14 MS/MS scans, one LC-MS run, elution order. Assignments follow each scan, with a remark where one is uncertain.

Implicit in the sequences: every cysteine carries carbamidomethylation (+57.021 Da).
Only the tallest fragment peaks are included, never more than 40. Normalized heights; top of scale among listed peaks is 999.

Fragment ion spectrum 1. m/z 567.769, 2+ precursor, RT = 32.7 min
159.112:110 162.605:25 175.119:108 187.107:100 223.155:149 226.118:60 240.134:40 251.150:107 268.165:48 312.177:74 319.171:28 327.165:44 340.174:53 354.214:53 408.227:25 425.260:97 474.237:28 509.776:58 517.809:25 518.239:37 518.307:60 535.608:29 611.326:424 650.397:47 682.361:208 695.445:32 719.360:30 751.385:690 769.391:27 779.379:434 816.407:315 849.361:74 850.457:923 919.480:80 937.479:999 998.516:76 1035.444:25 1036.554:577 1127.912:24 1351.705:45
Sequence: VSVS(ph)AGEIHR (prob. 0.99)
Chemical formula: C44H76N15O18P; Monoisotopic mass: 1133.5230 Da
Identified fragments: 159.112 [a2] | 175.119 [y1] | 187.107 [b2] | 223.155 [internal IH-CO] | 251.150 [internal IH] | 268.165 [b3-H2O] | 312.177 [y2] | 425.260 [y3] | 518.239 [y9++] | 611.326 [y5] | 682.361 [y6] | 751.385 [y7-H3PO4] | 849.361 [y7] | 850.457 [y8-H3PO4] | 937.479 [y9-H3PO4]

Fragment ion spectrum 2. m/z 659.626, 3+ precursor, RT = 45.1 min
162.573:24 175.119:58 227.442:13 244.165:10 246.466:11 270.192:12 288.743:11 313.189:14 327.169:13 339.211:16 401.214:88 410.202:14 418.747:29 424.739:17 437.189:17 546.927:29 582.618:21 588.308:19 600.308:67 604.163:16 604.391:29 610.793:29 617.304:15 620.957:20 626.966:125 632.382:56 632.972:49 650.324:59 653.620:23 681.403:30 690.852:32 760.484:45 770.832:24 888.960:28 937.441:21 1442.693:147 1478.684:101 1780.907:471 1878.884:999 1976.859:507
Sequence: LRS(ph)PERQESVFS(ph)PER (prob. 0.85); alternatively LRS(ph)PERQES(ph)VFSPER (prob. 0.05)
Chemical formula: C77H127N25O32P2; Monoisotopic mass: 1975.8554 Da; Protein: Myosin phosphatase Rho-interacting protein isoform X1 (LOC113112024, A0A6P6QIA1)
Identified fragments for the leading candidate: 175.119 [y1] | 270.192 [b2] | 339.211 [b3-H3PO4] | 401.214 [y3] | 410.202 [b6++] | 437.189 [b3] | 617.304 [y5-H3PO4] | 626.966 [precursor-H3PO4+++] | 653.620 [precursor-H2O+++] | 770.832 [y12++] | 1442.693 [y12-H3PO4] | 1478.684 [b12-H3PO4] | 1976.859 [precursor]

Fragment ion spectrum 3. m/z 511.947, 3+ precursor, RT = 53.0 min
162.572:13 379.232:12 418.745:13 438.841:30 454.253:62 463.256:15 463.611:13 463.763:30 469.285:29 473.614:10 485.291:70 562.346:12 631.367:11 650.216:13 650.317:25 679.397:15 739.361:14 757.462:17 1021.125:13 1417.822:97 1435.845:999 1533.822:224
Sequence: RSS(ph)LPRPASILTR (prob. 0.50); alternatively RS(ph)SLPRPASILTR (prob. 0.35)
Protein: Microtubule-associated protein (LOC113108378, A0A6P6Q501)
Identified fragments for the leading candidate: 379.232 [y7++] | 562.346 [y10++] | 631.367 [b12-H3PO4++] | 679.397 [b6-H3PO4] | 757.462 [y7] | 1533.822 [precursor]

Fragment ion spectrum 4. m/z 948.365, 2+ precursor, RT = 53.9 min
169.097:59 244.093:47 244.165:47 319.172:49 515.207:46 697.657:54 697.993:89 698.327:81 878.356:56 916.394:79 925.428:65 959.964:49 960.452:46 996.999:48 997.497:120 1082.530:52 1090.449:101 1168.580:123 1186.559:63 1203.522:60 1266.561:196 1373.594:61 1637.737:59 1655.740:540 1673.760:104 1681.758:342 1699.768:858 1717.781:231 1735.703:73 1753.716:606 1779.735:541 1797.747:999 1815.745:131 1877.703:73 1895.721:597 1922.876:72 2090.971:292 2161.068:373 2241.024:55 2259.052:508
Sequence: S(ph)RTTS(ph)LSSSYSMEGSR (prob. 0.45); alternatively S(ph)RTT(ph)SLSSSYSMEGSR (prob. 0.20); alternatively S(ph)RT(ph)TSLSSSYSMEGSR (prob. 0.10)
Identified fragments for the leading candidate: 319.172 [y3] | 916.394 [y8] | 1090.449 [y10] | 1203.522 [y11] | 1373.594 [y13-H3PO4] | 1895.721 [precursor]

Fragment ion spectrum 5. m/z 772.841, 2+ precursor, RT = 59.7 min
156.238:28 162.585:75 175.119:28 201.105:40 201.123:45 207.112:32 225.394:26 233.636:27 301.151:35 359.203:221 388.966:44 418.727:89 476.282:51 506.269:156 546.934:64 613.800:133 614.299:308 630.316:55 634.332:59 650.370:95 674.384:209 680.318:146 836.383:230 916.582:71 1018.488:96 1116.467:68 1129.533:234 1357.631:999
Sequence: ATQQS(ph)LSDQFPSR (prob. 0.95)
Chemical formula: C61H98N19O26P; Monoisotopic mass: 1543.6668 Da
Identified fragments: 175.119 [y1] | 301.151 [b3] | 359.203 [y3] | 506.269 [y4] | 634.332 [y5] | 836.383 [y7] | 1018.488 [y9-H3PO4] | 1116.467 [y9]

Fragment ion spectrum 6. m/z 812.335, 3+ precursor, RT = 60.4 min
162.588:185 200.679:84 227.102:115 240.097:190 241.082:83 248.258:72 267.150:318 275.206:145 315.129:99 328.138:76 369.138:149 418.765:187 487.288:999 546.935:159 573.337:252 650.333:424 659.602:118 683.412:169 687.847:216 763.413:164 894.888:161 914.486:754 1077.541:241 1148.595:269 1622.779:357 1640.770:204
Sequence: QQEYDS(ph)DDPEAYGGEAIPDKK (prob. 0.80); alternatively QQEY(ph)DSDDPEAYGGEAIPDKK (prob. 0.10)
Protein: Something about silencing protein 10 (utp3, A0A6P6QDJ2)
Identified fragments for the leading candidate: 227.102 [internal PE] | 240.097 [b2-NH3] | 275.206 [y2] | 315.129 [internal GGEA] | 369.138 [b3-NH3] | 487.288 [y4] | 687.847 [y13++] | 894.888 [y17-H3PO4++] | 914.486 [y9] | 1077.541 [y10] | 1148.595 [y11]

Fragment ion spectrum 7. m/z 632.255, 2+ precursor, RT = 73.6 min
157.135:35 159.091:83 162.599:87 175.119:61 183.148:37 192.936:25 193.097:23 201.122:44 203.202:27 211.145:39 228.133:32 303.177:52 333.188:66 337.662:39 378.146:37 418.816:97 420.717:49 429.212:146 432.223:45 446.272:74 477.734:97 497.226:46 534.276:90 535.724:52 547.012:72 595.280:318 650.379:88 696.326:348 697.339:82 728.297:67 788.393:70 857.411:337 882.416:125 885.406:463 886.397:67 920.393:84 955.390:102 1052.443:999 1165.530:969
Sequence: LPS(ph)SAS(ph)DLASR (prob. 0.95)
Chemical formula: C45H80N14O24P2; Monoisotopic mass: 1262.4945 Da
Identified fragments: 175.119 [y1] | 183.148 [a2] | 211.145 [b2] | 333.188 [y3] | 378.146 [b3] | 446.272 [y4] | 728.297 [y6] | 788.393 [y8-H3PO4] | 955.390 [y9-H3PO4] | 1052.443 [y10-H3PO4]

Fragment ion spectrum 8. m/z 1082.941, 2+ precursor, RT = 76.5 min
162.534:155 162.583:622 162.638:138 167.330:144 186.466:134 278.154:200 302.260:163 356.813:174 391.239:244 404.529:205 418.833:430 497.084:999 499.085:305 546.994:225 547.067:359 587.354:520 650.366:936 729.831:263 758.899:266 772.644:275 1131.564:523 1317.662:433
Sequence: SYSEEDGDAGSS(ph)QNAPVLMK (prob. 0.20); alternatively SYSEEDGDAGS(ph)SQNAPVLMK (prob. 0.20); alternatively S(ph)YSEEDGDAGSSQNAPVLMK (prob. 0.10)
Identified fragments for the leading candidate: 278.154 [y2] | 391.239 [y3] | 587.354 [y5]

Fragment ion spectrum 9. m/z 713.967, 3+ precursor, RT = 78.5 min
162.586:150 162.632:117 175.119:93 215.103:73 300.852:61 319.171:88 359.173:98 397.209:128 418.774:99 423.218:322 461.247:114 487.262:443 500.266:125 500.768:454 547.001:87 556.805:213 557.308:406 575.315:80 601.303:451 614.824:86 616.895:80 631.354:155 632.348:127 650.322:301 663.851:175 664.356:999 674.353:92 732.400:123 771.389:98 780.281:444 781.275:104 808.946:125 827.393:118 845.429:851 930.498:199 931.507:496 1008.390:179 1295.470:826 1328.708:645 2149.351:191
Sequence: DRDYDDIDDGDPFNPQSR (prob. 0.90)
Chemical formula: C88H126N26O37; Monoisotopic mass: 2138.8777 Da
Identified fragments: 175.119 [y1] | 359.173 [a3] | 423.218 [y7++] | 487.262 [y4] | 601.303 [y5] | 780.281 [b6] | 845.429 [y7] | 1008.390 [b8] | 1295.470 [b11]

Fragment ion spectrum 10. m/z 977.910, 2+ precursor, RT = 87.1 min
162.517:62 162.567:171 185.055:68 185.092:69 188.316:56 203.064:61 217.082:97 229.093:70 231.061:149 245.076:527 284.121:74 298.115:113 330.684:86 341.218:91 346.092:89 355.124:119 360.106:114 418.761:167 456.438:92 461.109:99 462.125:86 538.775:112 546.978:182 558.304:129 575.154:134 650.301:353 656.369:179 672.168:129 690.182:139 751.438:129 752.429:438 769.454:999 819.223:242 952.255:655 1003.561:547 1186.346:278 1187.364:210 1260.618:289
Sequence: VKNNSLLSFGGDDDDDED (prob. 0.60)
Identified fragments: 203.064 [internal DD-CO] | 229.093 [internal NN] | 231.061 [internal DD] | 245.076 [y2-H2O] | 360.106 [y3-H2O] | 461.109 [internal DDDD] | 656.369 [b6] | 751.438 [b7-H2O] | 752.429 [b7-NH3] | 769.454 [b7] | 952.255 [y9] | 1003.561 [b9] | 1186.346 [y11]

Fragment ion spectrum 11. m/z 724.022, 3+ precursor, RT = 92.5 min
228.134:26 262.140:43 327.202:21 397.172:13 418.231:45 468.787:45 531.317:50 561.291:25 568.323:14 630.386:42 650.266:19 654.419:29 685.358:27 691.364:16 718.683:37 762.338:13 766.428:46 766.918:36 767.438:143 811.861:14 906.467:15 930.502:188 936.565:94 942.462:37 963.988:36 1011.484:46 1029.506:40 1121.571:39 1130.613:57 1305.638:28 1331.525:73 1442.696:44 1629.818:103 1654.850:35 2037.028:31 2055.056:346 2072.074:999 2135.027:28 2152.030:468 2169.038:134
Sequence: QRTLS(ph)TSGESLYHVLGVDK (prob. 0.35); alternatively QRTLSTS(ph)GESLYHVLGVDK (prob. 0.25); alternatively QRT(ph)LSTSGESLYHVLGVDK (prob. 0.20); alternatively QRTLST(ph)SGESLYHVLGVDK (prob. 0.15)
Protein: DnaJ homolog subfamily C member 5 (LOC113076448, A0A6P6N773)
Identified fragments for the leading candidate: 262.140 [y2] | 418.231 [y4] | 531.317 [y5] | 568.323 [b5-H3PO4] | 630.386 [y6] | 691.364 [precursor-H3PO4+++] | 762.338 [b13-NH3++] | 767.438 [y7] | 811.861 [b14-NH3++] | 930.502 [y8] | 942.462 [b9-H3PO4] | 1029.506 [b10-H3PO4] | 1130.613 [y10] | 1305.638 [b12-H3PO4] | 1442.696 [b13-H3PO4] | 1654.850 [b15-H3PO4]

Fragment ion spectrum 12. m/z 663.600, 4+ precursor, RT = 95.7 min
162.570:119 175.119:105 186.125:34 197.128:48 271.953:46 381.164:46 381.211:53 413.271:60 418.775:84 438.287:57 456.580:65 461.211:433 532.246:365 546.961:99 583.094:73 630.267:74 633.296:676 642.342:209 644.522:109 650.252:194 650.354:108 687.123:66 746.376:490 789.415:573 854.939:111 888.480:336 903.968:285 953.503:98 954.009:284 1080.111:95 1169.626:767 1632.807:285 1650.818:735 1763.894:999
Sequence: VGKDELFVLEQSHPQVVLTAGNDR (prob. 0.90)
Chemical formula: C116H187N33O38; Monoisotopic mass: 2650.3715 Da
Identified fragments: 175.119 [y1] | 461.211 [y4] | 532.246 [y5] | 633.296 [y6] | 642.342 [b6] | 746.376 [y7] | 789.415 [b7] | 888.480 [b8] | 903.968 [b16++] | 953.503 [b17++] | 1169.626 [y11] | 1632.807 [y15-H2O] | 1650.818 [y15] | 1763.894 [y16]

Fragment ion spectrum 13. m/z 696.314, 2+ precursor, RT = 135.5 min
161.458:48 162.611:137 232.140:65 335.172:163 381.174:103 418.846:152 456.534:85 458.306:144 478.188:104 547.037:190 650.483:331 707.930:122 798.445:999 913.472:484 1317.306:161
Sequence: (pyro)-QTS(ph)VDPNELLGR (prob. 0.55); alternatively (pyro)-QT(ph)SVDPNELLGR (prob. 0.30)
Identified fragments for the leading candidate: 232.140 [y2] | 381.174 [b4-H3PO4] | 458.306 [y4] | 798.445 [y7] | 913.472 [y8]

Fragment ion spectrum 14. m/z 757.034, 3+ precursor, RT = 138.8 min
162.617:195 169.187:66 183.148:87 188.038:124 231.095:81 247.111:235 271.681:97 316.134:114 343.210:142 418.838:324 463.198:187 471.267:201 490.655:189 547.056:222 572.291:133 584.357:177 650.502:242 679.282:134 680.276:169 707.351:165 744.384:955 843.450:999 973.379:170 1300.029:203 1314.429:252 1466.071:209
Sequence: LPPVGPPSWDS(ph)NVVCIQPAR (prob. 0.50); alternatively LPPVGPPS(ph)WDSNVVCIQPAR (prob. 0.40)
Identified fragments for the leading candidate: 183.148 [a2] | 343.210 [y3] | 471.267 [y4] | 584.357 [y5] | 744.384 [y6] | 843.450 [y7]

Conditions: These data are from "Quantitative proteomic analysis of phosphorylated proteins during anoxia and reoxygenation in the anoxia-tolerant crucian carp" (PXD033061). Sampled organism(s): Carassius carassius. Experimental condition: material: brain; extract: phosphopeptides (TiO2 enrichment). Enzyme: trypsin. Instrument of acquisition: Q Exactive.